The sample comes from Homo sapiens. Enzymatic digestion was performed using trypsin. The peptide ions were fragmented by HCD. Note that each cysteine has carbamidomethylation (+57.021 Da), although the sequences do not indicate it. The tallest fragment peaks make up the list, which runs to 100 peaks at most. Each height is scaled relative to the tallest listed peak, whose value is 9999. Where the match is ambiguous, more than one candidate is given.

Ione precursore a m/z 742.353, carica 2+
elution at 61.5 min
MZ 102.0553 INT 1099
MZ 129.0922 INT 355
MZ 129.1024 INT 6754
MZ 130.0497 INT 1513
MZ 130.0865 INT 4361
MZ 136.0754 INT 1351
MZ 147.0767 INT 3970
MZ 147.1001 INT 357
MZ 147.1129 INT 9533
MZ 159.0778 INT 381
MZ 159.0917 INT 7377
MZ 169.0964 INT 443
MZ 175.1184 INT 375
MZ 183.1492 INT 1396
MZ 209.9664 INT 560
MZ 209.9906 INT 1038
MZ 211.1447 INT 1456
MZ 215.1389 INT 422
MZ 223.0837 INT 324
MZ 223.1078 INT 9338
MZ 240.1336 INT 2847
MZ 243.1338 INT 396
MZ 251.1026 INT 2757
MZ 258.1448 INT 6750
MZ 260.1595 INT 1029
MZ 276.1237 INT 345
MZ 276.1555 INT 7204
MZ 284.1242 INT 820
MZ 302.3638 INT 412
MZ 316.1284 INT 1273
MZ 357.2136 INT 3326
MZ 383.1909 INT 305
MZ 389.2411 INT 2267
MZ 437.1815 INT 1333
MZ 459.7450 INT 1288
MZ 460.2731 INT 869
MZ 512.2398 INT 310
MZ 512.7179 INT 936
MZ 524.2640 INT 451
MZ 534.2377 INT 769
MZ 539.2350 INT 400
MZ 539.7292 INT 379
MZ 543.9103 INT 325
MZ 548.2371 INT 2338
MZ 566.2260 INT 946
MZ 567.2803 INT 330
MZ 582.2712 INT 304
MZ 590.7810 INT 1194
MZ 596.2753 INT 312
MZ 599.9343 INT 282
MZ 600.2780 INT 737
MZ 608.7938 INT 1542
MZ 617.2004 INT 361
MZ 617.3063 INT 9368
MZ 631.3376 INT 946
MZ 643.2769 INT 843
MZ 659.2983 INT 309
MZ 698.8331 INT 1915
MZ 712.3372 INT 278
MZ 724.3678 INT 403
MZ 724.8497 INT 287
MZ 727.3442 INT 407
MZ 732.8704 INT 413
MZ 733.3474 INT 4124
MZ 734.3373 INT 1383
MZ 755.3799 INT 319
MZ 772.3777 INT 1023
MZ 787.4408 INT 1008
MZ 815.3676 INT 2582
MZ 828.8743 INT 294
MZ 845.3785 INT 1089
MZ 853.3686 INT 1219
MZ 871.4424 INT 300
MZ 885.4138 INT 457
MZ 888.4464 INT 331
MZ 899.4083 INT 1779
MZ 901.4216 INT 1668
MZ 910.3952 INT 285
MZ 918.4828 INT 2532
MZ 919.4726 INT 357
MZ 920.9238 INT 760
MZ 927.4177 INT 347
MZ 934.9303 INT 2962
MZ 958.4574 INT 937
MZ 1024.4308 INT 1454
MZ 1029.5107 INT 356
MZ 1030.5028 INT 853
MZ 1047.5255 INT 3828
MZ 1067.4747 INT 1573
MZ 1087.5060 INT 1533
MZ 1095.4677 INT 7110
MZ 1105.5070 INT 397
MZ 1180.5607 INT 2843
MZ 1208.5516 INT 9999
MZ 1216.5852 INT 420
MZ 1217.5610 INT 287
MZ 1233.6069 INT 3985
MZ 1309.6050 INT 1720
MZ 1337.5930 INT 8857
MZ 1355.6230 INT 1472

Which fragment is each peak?
Imm-E = 102.0553, y1-H2O = 129.1024, y1-NH3 = 130.0865, Imm-Y = 136.0754, y1 = 147.1129, Imm-W = 159.0917, internal-LE-CO = 215.1389, a2 = 223.1078, internal-LE = 243.1338, b2 = 251.1026, y2-H2O = 258.1448, y2 = 276.1555, internal-WE = 316.1284, y3 = 389.2411, b3 = 437.1815, y8(2+) = 459.7450, y4 = 460.2731, b8(2+) = 512.7179, y9(2+) = 524.2640, b9-H2O(2+) = 539.2350, b9-NH3(2+) = 539.7292, b9(2+) = 548.2371, b4 = 566.2260, y10-NH3(2+) = 608.7938, y10(2+) = 617.3063, y6 = 631.3376, y11(2+) = 698.8331, precursor-H2O(2+) = 733.3474, y7 = 787.4408, b6 = 853.3686, b7 = 910.3952, y8 = 918.4828, b8 = 1024.4308, y9-H2O = 1029.5107, y9-NH3 = 1030.5028, y9 = 1047.5255, a9 = 1067.4747, b9 = 1095.4677, a10 = 1180.5607, b10 = 1208.5516, y10-NH3 = 1216.5852, y10 = 1233.6069, a11 = 1309.6050, b11 = 1337.5930

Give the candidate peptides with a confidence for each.
SYWEMRGNALEK
Chance of being right: 99%

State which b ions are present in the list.
b2, b3, b4, b6, b7, b8, b9, b10 and b11.

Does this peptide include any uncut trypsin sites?
1 altogether: after R6.

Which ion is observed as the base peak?
The ion b10 gives the peak at m/z 1208.5516; it corresponds to the first 10 residues (SYWEMRGNAL), charge 1+.

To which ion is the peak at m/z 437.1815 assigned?
m/z 437.1815 is identified as b3, representing the first 3 residues (SYW), charge 1+.